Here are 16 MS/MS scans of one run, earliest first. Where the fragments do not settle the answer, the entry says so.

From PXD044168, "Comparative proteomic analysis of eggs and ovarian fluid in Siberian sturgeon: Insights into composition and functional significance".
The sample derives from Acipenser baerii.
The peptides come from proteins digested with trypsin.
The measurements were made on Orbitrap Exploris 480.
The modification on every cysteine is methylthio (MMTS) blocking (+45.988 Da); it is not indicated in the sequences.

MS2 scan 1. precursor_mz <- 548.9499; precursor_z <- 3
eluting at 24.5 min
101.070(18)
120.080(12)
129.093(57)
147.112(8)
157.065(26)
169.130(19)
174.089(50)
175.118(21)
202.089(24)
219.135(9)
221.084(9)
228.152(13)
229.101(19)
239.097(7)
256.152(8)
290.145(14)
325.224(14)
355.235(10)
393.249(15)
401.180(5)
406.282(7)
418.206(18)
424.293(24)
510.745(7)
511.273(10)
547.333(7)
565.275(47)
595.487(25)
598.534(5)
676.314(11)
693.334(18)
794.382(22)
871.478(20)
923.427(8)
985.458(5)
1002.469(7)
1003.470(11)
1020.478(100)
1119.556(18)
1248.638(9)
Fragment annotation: 175.118 y(1) +R | 290.145 y(2) +N(+0.98) | 418.206 y(3) +Q | 565.275 y(4) +F | 693.334 y(5) +Q | 794.382 y(6) +T | 923.427 y(7) +E | 1020.478 y(8) +P | 510.745 y(8)^2 | 1119.556 y(9) +V | 401.180 y(3)-NH3 | 676.314 y(5)-NH3 | 1002.469 y(8)-H2O | 174.089 a(2) | 325.224 internal-PVK | 424.293 internal-PVKV | 101.070 imm Q | 120.080 imm F
Proposed peptide: NSPVKVPETQFQN(+0.98)R
Reliability: 0.98

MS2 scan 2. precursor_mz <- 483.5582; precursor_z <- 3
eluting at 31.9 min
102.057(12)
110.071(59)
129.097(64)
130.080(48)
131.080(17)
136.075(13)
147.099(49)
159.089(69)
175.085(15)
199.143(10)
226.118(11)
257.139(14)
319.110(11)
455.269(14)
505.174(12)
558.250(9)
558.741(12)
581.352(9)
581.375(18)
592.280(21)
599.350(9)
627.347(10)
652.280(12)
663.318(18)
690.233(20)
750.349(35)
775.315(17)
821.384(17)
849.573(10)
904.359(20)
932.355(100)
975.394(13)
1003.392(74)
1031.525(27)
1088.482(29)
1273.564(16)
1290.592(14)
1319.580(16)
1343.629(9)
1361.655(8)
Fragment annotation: -
Proposed peptide: not identified

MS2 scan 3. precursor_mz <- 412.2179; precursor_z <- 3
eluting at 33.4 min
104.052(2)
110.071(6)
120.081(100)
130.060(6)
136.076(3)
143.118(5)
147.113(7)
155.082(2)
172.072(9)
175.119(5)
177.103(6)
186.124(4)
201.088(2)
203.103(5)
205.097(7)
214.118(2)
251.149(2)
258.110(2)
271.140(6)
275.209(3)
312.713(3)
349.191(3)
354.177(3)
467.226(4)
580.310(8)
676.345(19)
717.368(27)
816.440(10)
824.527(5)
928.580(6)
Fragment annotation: 175.119 y(1) +R | 467.226 y(3) +YE | 580.310 y(4) +L | 717.368 y(5) +H | 816.440 y(6) +V | 205.097 b(2) +FG | 177.103 a(2) | 172.072 internal-GN | 186.124 internal-NV-CO | 214.118 internal-NV | 251.149 internal-HL | 271.140 internal-GNV | 110.071 imm H | 120.081 imm F | 136.076 imm Y
Proposed peptide: FGNVVHLYER at M+1
Reliability: 0.99

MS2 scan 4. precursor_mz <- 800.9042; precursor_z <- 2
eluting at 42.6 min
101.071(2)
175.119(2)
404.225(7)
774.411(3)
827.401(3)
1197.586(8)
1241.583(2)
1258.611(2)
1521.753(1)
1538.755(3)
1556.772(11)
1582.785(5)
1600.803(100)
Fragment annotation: 175.119 y(1) +R | 404.225 y(4) +AAS | 774.411 y(8) | 1258.611 y(12) | 827.401 b(7) | 1197.586 b(11) | 1241.583 y(12)-NH3 | 1600.803 parent | 101.071 imm Q
Proposed peptide: TLQPLHDLAADAASR + a sodium ion in place of a proton (+21.982 Da) (site open)
Reliability: 0.40

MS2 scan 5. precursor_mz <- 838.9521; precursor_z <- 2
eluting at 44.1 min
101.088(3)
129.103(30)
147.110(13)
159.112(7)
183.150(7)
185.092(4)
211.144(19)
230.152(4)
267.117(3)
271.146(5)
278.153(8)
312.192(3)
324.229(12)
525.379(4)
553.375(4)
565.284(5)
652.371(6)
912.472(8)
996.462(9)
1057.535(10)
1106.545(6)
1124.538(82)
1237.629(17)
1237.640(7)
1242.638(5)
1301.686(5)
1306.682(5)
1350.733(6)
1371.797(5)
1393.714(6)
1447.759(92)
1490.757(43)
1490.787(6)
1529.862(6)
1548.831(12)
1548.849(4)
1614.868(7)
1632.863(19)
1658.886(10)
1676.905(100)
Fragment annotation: 147.110 y(1) +K | 278.153 y(2) +M | 1124.538 y(10) | 1237.629 y(11) +L | 1350.733 y(12) +L | 1447.759 y(13) +P | 1548.831 y(14) +T | 230.152 b(2) +KT | 553.375 b(5) +PLL | 129.103 y(1)-H2O | 1106.545 y(10)-H2O | 525.379 a(5) | 1676.905 parent | 183.150 internal-PL-CO | 211.144 internal-PL | 312.192 internal-TPL | 324.229 internal-PLL
Proposed peptide: KTPLLPDSAQVNIMK with a sodium ion in place of a proton (+21.982 Da) (unlocalised)
Reliability: 0.45
Other candidates: KTPILPDSAQVNIMK, carrying a sodium ion in place of a proton (+21.982 Da) at an undetermined site [0.45]

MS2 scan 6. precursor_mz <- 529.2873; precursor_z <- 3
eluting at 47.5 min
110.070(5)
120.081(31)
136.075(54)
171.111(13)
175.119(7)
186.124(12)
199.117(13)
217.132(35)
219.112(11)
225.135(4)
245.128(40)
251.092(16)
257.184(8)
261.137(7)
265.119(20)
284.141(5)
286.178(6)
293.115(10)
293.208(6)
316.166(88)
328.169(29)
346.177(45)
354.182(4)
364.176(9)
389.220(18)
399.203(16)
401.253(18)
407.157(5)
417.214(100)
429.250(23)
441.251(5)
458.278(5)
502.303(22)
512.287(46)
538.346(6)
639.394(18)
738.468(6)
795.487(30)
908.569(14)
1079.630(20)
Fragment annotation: 175.119 y(1) +R | 538.346 y(4) +HLL | 639.394 y(5) +T | 738.468 y(6) +V | 795.487 y(7) +G | 908.569 y(8) +L | 1079.630 y(10) +GN | 293.115 b(2) +YE | 407.157 b(3) +N | 265.119 a(2) | 110.070 imm H | 136.075 imm Y
Proposed peptide: YENVGNLGVTHLLR at M+1
Reliability: 0.95

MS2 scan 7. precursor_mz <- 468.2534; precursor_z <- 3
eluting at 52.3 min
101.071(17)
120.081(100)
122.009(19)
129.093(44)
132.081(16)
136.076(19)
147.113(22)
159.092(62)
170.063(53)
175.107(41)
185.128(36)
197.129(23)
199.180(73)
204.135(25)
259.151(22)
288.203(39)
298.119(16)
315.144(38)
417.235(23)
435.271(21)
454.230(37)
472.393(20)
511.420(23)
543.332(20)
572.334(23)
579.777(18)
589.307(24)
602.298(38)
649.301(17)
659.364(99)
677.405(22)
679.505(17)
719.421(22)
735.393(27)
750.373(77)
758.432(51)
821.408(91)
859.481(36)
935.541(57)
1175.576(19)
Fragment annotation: 435.271 y(3) +LFR | 572.334 y(4) +H | 659.364 y(5) +S | 758.432 y(6) +V | 859.481 y(7) +T | 1175.576 y(10) +DSN | 579.777 y(10)-NH3^2 | 199.180 a(2) | 120.081 imm F
Proposed peptide: LLDSNTVSHLFR at M+1
Reliability: 0.98

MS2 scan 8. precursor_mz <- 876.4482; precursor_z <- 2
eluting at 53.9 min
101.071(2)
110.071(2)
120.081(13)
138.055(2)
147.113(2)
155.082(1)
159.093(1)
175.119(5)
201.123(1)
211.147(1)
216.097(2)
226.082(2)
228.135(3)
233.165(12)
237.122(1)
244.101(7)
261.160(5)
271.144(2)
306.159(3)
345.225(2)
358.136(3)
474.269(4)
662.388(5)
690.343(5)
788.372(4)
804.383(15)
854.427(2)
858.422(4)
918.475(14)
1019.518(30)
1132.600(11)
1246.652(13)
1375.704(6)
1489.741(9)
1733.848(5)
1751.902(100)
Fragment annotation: 175.119 y(1) +R | 345.225 y(3) +LG | 474.269 y(4) +E | 690.343 y(6) +TD | 804.383 y(7) +N | 261.160 b(2) +FI | 233.165 a(2) | 358.136 internal-NEN | 120.081 imm F
Proposed peptide: FINENLTINTDELGR at M+3
Reliability: 0.80
Other candidates: FINENLTIN(+0.98)TDELGR at M+2 [0.05]

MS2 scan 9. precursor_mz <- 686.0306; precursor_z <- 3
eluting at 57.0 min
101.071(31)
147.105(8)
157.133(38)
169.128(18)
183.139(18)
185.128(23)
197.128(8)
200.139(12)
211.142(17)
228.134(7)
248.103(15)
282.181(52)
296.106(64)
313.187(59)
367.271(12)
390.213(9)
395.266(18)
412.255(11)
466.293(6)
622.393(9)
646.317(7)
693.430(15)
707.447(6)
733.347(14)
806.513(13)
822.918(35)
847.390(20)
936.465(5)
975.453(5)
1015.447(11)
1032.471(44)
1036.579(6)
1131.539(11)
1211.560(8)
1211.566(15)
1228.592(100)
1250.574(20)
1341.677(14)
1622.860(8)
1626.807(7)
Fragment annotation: -
Proposed peptide: unknown

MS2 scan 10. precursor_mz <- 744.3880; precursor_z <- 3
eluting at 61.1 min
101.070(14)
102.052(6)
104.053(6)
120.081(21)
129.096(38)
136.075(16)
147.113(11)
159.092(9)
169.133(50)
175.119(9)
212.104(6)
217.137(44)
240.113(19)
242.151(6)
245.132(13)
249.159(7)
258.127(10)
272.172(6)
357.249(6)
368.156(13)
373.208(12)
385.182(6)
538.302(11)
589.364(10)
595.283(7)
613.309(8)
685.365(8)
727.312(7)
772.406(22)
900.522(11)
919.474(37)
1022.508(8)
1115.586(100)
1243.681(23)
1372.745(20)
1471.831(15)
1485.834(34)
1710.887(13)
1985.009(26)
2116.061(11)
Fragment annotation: 175.119 y(1) +R | 538.302 y(4) +YLS | 685.365 y(5) +F | 772.406 y(6) +S | 919.474 y(7) +F | 1115.586 y(9) +PV | 1243.681 y(10) +K | 1372.745 y(11) +E | 1985.009 y(16) | 2116.061 y(17) +M | 245.132 b(2) +LM | 1710.887 y(14)-NH3 | 217.137 a(2) | 385.182 internal-QQQ | 101.070 imm Q | 104.053 imm M | 120.081 imm F | 136.075 imm Y
Proposed peptide: LMEQQQVEKPVFSFYLSR at M+2
Reliability: 0.99

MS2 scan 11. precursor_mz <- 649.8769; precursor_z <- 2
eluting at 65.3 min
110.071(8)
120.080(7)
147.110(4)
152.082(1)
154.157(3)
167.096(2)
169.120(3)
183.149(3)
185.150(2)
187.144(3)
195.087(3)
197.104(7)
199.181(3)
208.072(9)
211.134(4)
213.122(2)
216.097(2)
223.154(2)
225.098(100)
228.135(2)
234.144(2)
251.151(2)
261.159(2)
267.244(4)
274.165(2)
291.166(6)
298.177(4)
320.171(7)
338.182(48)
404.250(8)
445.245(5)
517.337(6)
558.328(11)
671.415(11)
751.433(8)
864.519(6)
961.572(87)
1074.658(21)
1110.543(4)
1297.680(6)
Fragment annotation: 234.144 y(2) +SK | 291.166 y(3) +G | 404.250 y(4) +L | 517.337 y(5) +L | 751.433 y(7) +SF | 864.519 y(8) +L | 961.572 y(9) +P | 1074.658 y(10) +L | 225.098 b(2) +SH | 338.182 b(3) +L | 320.171 b(3)-H2O | 197.104 a(2) | 223.154 internal-HL-CO | 251.151 internal-HL | 261.159 internal-FL | 298.177 internal-PLS | 445.245 internal-PLSF | 558.328 internal-PLSFL | 671.415 internal-PLSFLL | 110.071 imm H | 120.080 imm F
Proposed peptide: SHLPLSFLLGSK
Reliability: 0.99

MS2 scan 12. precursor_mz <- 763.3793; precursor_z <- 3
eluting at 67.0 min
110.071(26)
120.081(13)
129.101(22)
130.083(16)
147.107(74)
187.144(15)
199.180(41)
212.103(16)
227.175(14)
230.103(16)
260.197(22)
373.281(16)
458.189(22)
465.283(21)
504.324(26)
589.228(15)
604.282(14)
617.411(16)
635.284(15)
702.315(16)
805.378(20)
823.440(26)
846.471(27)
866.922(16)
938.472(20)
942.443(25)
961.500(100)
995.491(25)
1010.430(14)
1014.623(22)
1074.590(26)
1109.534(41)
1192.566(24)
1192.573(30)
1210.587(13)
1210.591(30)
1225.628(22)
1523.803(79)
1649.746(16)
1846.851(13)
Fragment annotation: 635.284 y(6) | 805.378 y(8) +AV | 942.443 y(9) +H | 1225.628 y(12) +GLL | 866.922 y(17)^2 | 1846.851 y(18) +N | 129.101 y(1)-H2O | 212.103 b(2)-H2O | 110.071 imm H
Proposed peptide: QTIVNSCGTIGLLHAVANN(+0.98)MGK
Reliability: 0.40
Other candidates: QTIVNSCGTIGLLHAVAN(+0.98)NMGK [0.40]

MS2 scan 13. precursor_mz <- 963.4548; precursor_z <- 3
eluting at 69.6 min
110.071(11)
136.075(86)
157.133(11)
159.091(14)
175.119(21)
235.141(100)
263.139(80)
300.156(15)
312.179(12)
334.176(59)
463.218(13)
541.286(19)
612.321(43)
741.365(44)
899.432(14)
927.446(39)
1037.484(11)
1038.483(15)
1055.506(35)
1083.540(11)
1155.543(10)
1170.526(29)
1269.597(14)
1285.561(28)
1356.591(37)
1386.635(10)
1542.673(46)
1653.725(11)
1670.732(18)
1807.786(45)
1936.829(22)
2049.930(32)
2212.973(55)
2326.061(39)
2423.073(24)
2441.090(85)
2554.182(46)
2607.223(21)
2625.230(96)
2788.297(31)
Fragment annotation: 175.119 y(1) +R | 312.179 y(2) +H | 541.286 y(4) +TQ | 612.321 y(5) +A | 741.365 y(6) +E | 927.446 y(7) +W | 1055.506 y(8) +Q | 1170.526 y(9) +D | 1285.561 y(10) +D | 1356.591 y(11) +A | 1542.673 y(12) +W | 1670.732 y(13) +Q | 1807.786 y(14) +H | 1936.829 y(15) +E | 2049.930 y(16) +L | 2212.973 y(17) +Y | 2326.061 y(18) +L | 2441.090 y(19) +D | 2554.182 y(20) +I | 2625.230 y(21) +A | 2788.297 y(22) +Y | 263.139 b(2) +VY | 334.176 b(3) +A | 1037.484 y(8)-H2O | 1038.483 y(8)-NH3 | 1653.725 y(13)-NH3 | 2423.073 y(19)-H2O | 2607.223 y(21)-H2O | 235.141 a(2) | 300.156 internal-AID | 463.218 internal-YAID | 110.071 imm H | 136.075 imm Y | 159.091 imm W
Proposed peptide: VYAIDLYLEHQWADDQWEATQHR at M+1
Reliability: 0.99

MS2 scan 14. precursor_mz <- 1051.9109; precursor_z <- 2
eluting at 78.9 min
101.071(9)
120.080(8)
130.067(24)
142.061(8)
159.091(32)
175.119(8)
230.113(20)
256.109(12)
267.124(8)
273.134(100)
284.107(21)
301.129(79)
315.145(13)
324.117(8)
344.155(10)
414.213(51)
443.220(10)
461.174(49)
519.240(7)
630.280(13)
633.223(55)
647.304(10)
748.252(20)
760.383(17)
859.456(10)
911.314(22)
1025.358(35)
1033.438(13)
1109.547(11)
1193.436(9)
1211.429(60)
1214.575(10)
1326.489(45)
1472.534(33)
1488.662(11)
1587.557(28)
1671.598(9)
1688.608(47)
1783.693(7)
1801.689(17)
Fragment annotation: 175.119 y(1) +R | 324.117 y(2) +C | 461.174 y(3) +H | 633.223 y(5) +GN(+0.98) | 748.252 y(6) +D | 911.314 y(7) +Y | 1025.358 y(8) +N | 1211.429 y(9) +W | 301.129 b(2) +NW | 414.213 b(3) +L | 1193.436 y(9)-H2O | 1671.598 y(13)-H2O | 284.107 b(2)-NH3 | 273.134 a(2) | 120.080 imm F | 159.091 imm W
Proposed peptide: NWLTDFDWNYDGN(+0.98)HCR
Reliability: 0.98

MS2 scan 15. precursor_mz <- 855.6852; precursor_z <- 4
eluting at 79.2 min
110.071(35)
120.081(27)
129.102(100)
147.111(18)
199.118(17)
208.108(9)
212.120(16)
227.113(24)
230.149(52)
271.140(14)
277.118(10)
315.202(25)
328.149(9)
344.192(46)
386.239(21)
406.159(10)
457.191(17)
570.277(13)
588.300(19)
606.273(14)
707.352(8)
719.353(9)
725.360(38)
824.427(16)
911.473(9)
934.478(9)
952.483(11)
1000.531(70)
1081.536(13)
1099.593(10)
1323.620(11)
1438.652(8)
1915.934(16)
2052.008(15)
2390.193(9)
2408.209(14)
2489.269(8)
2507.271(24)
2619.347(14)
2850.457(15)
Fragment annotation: 147.111 y(1) +K | 315.202 y(3) +PA | 386.239 y(4) +A | 588.300 y(6) +SD | 725.360 y(7) +H | 824.427 y(8) +V | 952.483 y(9) +Q | 1081.536 y(10) +E | 1323.620 y(12) +NQ | 1438.652 y(13) +N(+0.98) | 1915.934 y(17) | 2408.209 y(21) | 2507.271 y(22) +V | 2850.457 y(25) +TEI | 230.149 b(2) +TK | 344.192 b(3) +N | 570.277 b(5) +PE | 129.102 y(1)-H2O | 707.352 y(7)-H2O | 934.478 y(9)-H2O | 2390.193 y(21)-H2O | 2489.269 y(22)-H2O | 212.120 b(4)-H2O^2 | 328.149 internal-PET | 457.191 internal-PETE | 110.071 imm H
Proposed peptide: TKNPETEIVEILHHLVQN(+0.98)NQEQVHSDAPAK
Reliability: 0.75
Other candidates: TKNPETEIVEILHHLVQNN(+0.98)QEQVHSDAPAK [0.15]

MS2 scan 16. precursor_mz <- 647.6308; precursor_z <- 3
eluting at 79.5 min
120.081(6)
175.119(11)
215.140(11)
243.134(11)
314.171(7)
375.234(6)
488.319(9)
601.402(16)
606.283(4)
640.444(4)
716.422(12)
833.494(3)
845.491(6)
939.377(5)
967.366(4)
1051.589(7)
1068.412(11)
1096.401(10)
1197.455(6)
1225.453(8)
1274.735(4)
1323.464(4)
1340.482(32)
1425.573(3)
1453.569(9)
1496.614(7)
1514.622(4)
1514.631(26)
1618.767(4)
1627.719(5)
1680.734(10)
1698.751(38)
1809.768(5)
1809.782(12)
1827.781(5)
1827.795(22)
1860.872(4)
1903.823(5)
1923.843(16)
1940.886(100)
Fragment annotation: 175.119 y(1) +R | 375.234 y(3) +SL | 488.319 y(4) +L | 601.402 y(5) +L | 716.422 y(6) +D | 1514.631 y(12) | 1627.719 y(13) +L | 1698.751 y(14) +A | 1827.795 y(15) +E | 243.134 b(2) +LE | 314.171 b(3) +A | 1096.401 b(9) | 1225.453 b(10) +E | 1340.482 b(11) +D | 1453.569 b(12) +L | 1496.614 y(12)-H2O | 1680.734 y(14)-H2O | 1809.782 y(15)-H2O | 1323.464 b(11)-NH3 | 215.140 a(2) | 1068.412 a(9) | 1197.455 a(10) | 1425.573 a(12) | 1940.886 parent
Proposed peptide: LEALPCQQEEDLLSLR with a calcium ion in place of two protons (+37.947 Da) (unlocalised)
Reliability: 0.90